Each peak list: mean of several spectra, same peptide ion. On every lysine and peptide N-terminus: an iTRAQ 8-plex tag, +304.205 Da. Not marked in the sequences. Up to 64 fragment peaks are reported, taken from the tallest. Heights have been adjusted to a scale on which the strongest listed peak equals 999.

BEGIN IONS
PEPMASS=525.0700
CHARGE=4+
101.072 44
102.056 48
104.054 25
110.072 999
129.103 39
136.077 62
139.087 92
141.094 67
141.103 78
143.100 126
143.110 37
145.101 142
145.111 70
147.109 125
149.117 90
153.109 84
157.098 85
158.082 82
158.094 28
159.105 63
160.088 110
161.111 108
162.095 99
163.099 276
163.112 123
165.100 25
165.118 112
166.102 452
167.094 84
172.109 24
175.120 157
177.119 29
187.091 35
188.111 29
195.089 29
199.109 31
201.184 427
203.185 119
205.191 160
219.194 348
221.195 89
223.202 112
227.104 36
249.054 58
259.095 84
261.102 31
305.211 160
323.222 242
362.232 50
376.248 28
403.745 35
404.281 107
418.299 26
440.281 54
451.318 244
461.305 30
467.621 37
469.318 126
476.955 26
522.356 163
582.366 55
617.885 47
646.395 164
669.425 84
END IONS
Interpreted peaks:
- imm(E), 102.056
- imm(H), 110.072
- intact tag, 305.211
- y4++, 403.745
- b1, 404.281
- y1, 451.318
- b3++, 469.318
- b8+++, 476.955
- y2, 522.356
- b5++, 582.366
- b6++, 617.885
- b7++, 646.395
- y3, 669.425
What it could be:
#1 VTKPEAGHFAK [99%]
Theoretical neutral mass: 2096.2510 Da
Share of listed intensity explained: 31%
Bond coverage: 8 of 10
Protein: Large ribosomal subunit protein uL3 (rplC, P60438)
Location: 60-70
Organism: Escherichia coli

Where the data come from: Source organism: Escherichia coli. Fragmentation was done with HCD.